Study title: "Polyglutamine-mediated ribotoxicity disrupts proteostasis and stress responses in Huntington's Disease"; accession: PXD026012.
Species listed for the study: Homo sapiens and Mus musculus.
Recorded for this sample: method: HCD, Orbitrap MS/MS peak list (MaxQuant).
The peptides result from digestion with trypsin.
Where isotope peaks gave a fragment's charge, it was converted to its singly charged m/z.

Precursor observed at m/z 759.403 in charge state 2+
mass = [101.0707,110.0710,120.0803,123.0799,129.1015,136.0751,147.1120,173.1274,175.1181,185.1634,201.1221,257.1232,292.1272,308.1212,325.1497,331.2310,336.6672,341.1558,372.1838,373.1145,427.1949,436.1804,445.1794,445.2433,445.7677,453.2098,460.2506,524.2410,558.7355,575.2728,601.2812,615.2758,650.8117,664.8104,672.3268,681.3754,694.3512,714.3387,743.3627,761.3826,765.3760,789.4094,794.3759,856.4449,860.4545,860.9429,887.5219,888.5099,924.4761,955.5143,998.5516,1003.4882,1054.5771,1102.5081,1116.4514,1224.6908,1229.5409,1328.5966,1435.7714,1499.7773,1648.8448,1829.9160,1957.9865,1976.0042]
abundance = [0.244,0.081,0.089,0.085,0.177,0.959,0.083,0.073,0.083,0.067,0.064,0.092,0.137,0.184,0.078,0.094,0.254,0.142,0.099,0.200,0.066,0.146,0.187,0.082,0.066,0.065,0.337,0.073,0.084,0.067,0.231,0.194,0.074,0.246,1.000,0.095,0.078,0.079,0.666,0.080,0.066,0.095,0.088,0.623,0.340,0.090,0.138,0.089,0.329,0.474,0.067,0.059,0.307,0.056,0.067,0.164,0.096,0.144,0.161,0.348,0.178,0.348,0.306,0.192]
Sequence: QNM(+15.99)LQGTEIGVLAK (0.60)
Annotation: a1 = 101.0707; y1-H2O = 129.1015; y1 = 147.1120; y2-NH3 = 201.1221; y3 = 331.2310; b3-NH3 = 373.1145; y9 = 887.5219; y10-NH3 = 998.5516